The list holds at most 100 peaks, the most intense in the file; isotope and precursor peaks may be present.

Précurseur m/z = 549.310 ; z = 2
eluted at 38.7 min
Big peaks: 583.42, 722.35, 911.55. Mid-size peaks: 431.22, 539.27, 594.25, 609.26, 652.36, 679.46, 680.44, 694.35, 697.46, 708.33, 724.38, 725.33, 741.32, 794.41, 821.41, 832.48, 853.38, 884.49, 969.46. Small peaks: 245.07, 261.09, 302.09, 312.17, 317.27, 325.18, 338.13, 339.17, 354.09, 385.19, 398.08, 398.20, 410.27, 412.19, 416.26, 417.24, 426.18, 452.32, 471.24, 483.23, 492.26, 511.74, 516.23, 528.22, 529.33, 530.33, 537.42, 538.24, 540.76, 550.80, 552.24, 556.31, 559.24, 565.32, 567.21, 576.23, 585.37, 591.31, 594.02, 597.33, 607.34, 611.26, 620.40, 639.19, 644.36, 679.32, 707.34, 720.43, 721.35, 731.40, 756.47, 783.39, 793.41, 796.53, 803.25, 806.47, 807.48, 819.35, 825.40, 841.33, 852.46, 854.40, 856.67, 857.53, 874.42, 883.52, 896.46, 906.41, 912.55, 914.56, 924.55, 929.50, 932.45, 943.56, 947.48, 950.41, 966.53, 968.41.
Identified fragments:
y5	583.42
y6 +N	697.46
y7 +V	796.53
y8 +D	911.55
b7	725.33
b9 +IK	966.53
y6-NH3	680.44
b6-H2O	594.25
b7-H2O	707.34
b7-NH3	708.33
b8-NH3	821.41
int PLIK	452.32
y8+i	912.55
ID: GEDVNPLIKL
P(correct): 0.99
Next best: -
Modified residues: none; Chemical formula: C49H84N12O16; Calculated mass: 1096.6128 Da; Matched intensity: 27%; Bond coverage: 6 of 9; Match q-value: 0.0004; Organism: Homo sapiens; Stretches of unproven order: G1-E2, P6-L7, I8-K9

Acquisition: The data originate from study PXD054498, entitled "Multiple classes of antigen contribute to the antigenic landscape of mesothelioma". This sample is of Homo sapiens origin. Sample details: material: pleural effusion cells; clinical group: epithelioid malignant pleural mesothelioma; extract: HLA class I peptides (W6/32 immunoprecipitation). Digestion: none; peptides measured without protease treatment. The mass spectrometer used for acquisition was Bruker Daltonics timsTOF series.